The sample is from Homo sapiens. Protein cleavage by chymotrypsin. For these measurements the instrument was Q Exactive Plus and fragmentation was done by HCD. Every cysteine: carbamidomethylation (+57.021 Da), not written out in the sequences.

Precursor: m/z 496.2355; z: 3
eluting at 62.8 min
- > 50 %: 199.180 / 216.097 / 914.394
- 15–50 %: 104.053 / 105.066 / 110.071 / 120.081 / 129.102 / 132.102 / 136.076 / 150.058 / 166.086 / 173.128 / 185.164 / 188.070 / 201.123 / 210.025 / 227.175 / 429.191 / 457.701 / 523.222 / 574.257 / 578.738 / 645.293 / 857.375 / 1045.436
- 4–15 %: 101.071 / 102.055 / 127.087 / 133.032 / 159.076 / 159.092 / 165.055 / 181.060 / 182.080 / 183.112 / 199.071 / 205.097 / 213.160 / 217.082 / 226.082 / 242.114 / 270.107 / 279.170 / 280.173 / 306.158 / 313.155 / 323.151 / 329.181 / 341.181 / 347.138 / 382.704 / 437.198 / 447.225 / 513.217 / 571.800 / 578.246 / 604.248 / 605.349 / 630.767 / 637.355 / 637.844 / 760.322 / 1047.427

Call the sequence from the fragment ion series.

Taking the precursor at m/z 496.2355 with its charge of 3+, we get a neutral mass of 1485.685 Da.

y ions, from the C-terminus, starting at water plus a proton (19.018):
y1 150.058: +131.040 = M
y2 306.158: +156.100 = R
y3 437.198: +131.040 = M
y4 574.257: +137.059 = H
y5 645.293: +71.036 = A
y6 760.322: +115.029 = D
y7 857.375: +97.053 = P
y8 914.394: +57.019 = G
y9 1045.436: +131.042 = M
The last y ion falls 441.26 short of MH+, which corresponds to a gap (residues unknown)

These steps get as far as <441.26>MGPDAHMRM, leaving the gaps open.

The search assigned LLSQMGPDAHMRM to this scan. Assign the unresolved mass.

LLSQ accounts for the 441.26 gap (calc. 441.259).
Calculated mass 1485.689 Da; observed 1485.685 Da.

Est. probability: 0.99
Peak annotations: 150.058 is y(1), 306.158 is y(2), 437.198 is y(3), 574.257 is y(4), 645.293 is y(5), 323.151 is y(5)^2, 760.322 is y(6), 857.375 is y(7), 429.191 is y(7)^2, 914.394 is y(8), 457.701 is y(8)^2, 1045.436 is y(9), 523.222 is y(9)^2, 630.767 is y(11)^2, 227.175 is b(2), 578.246 is y(10)-18^2, 578.738 is y(10)-17^2, 199.180 is a(2), 173.128 is int LS-28, 183.112 is int LS-18, 201.123 is int LS, 216.097 is int SQ, 270.107 is int GPD, 329.181 is int LSQ, 347.138 is int SQM, 101.071 is imm Q, 104.053 is imm M, 110.071 is imm H